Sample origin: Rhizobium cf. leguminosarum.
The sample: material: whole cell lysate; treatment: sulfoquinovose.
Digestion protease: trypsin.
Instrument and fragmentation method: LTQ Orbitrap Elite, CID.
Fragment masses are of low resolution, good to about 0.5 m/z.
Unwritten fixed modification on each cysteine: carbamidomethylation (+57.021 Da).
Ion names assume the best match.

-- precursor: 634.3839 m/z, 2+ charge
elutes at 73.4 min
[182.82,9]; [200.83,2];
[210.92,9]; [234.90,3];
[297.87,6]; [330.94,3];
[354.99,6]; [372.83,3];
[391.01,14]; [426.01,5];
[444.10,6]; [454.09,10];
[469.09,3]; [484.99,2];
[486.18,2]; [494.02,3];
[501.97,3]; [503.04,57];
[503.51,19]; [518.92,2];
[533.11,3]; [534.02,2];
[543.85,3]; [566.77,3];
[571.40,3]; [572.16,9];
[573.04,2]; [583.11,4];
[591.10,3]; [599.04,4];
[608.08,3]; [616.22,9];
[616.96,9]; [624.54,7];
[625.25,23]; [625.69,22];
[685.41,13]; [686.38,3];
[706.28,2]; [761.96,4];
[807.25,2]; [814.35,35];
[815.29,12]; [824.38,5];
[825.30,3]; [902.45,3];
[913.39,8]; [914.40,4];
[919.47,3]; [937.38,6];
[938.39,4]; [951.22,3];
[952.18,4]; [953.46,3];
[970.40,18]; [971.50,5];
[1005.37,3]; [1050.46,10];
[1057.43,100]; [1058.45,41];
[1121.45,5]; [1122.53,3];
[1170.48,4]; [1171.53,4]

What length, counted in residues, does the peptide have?
12 residues in total.

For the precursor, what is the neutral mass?
The calculation (m/z − 1.00728) × 2 returns 1266.753 Da.

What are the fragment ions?
210.92 -> b(2) | 297.87 -> b(3) | 330.94 -> y(3) | 354.99 -> b(4) | 444.10 -> y(4) | 454.09 -> b(5) | 572.16 -> y(5) | 573.04 -> y(5)+i | 583.11 -> b(6) | 625.25 -> precursor-H2O^2 | 685.41 -> y(6) | 686.38 -> y(6)+i | 807.25 -> b(8)-NH3 | 814.35 -> y(7) | 815.29 -> y(7)+i | 824.38 -> b(8) | 825.30 -> b(8)+i | 913.39 -> y(8) | 914.40 -> y(8)+i | 937.38 -> b(9) | 938.39 -> b(9)+i | 953.46 -> y(9)-NH3 | 970.40 -> y(9) | 971.50 -> y(9)+i | 1050.46 -> b(10) | 1057.43 -> y(10) | 1058.45 -> y(10)+i | 1121.45 -> b(11) | 1122.53 -> b(11)+i | 1170.48 -> y(11)

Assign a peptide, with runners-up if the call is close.
PISGVELQLLAK, 99%

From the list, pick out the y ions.
y3, y4, y5, y6, y7, y8, y9, y10 and y11.

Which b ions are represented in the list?
b2, b3, b4, b5, b6, b8, b9, b10 and b11.

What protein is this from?
Apple domain-containing protein (GGI64_004823, A0A7Z0E280, Rhizobium leguminosarum), residues 515 to 526 (not unique: other genes encoding it, 8).